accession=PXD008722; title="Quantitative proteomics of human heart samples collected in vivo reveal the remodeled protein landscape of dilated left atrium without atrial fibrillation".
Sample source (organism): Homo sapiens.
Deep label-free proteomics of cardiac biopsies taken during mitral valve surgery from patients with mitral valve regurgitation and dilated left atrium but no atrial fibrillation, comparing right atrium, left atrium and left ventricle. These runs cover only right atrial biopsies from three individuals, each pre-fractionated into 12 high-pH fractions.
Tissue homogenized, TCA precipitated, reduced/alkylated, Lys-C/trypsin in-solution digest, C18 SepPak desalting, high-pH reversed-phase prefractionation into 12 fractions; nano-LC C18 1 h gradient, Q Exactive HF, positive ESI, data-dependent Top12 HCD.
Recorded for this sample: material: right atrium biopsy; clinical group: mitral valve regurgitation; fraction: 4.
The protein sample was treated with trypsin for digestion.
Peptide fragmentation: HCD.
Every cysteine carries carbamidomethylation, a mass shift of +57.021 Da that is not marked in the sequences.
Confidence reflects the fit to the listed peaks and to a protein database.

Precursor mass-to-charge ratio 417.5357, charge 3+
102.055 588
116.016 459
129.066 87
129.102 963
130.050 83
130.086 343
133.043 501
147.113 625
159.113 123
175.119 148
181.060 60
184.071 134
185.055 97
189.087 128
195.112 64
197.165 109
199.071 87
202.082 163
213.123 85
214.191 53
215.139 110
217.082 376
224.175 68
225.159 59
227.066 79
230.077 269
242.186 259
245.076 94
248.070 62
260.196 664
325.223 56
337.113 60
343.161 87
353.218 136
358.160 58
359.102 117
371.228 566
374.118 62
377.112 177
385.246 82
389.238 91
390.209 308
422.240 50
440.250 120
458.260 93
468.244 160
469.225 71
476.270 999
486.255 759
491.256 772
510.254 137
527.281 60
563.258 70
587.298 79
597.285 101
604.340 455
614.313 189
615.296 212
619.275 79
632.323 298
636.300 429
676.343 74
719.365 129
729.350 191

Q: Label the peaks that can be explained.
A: 102.055 (E immonium); 129.102 (y1-H2O); 130.086 (y1-NH3); 133.043 (C(cam) immonium); 147.113 (y1); 189.087 (int SE-CO); 199.071 (int SE-H2O); 214.191 (a2); 217.082 (int SE); 224.175 (b2-H2O); 225.159 (b2-NH3); 227.066 (int ED-H2O); 242.186 (b2); 245.076 (int ED); 248.070 (int CS); 260.196 (y2); 353.218 (b3-H2O); 358.160 (int LED); 359.102 (int ECS-H2O); 371.228 (b3); 374.118 (int EDE); 377.112 (int ECS); 389.238 (y3); 458.260 (y4-H2O); 468.244 (b4-H2O); 469.225 (b4-NH3); 476.270 (y4); 486.255 (b4); 597.285 (b5-H2O); 615.296 (b5); 619.275 (y5-NH3); 636.300 (y5)

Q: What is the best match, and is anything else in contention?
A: KLEDECSELK
Match confidence: very high, 99%

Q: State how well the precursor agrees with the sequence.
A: The deviation from the calculated m/z of 417.5359 is -0.6 ppm.